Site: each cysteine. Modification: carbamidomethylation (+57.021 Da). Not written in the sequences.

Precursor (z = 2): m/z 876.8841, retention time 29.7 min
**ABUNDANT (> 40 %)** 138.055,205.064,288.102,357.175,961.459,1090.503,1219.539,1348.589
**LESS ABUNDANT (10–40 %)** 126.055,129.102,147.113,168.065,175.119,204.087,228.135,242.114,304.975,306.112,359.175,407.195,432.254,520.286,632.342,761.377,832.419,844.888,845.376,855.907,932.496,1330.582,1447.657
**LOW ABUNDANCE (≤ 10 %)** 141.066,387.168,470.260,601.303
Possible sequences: {"M(+15.99)GTVEEEEAEAEKER": "near certain"}
PTMs: oxidation on M1 | Theoretical neutral mass: 1751.7520 Da | Mass error: +1.0 ppm | Matched intensity: 62% | Bond coverage: 11 of 14 | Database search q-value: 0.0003 | Source protein: Peptidase S1 domain-containing protein (DPMN_149688, A0A9D4FGA7) | Residues: 458-472 | Order not shown by the fragments: M1-G2, A11-E12, K13-E14
Fragment assignments: 175.12 y1; 432.25 y3; 632.34 y5; 761.38 y6; 832.42 y7; 961.46 y8; 1090.50 y9; 1219.54 y10; 1348.59 y11; 1447.66 y12; 205.06 b2; 306.11 b3; 1330.58 y11-H2O; 141.07 b2-CH4SO; 242.11 b3-CH4SO; 288.10 b3-H2O; 387.17 b4-H2O; 844.89 prec-CH4SO++

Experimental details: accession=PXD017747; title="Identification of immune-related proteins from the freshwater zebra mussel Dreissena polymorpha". The material is from Dreissena polymorpha. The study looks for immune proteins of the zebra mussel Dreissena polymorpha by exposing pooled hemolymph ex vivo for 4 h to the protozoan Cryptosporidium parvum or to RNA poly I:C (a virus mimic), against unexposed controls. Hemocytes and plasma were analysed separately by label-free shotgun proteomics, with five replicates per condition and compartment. The proteins underwent trypsin digestion. Run on Q Exactive HF.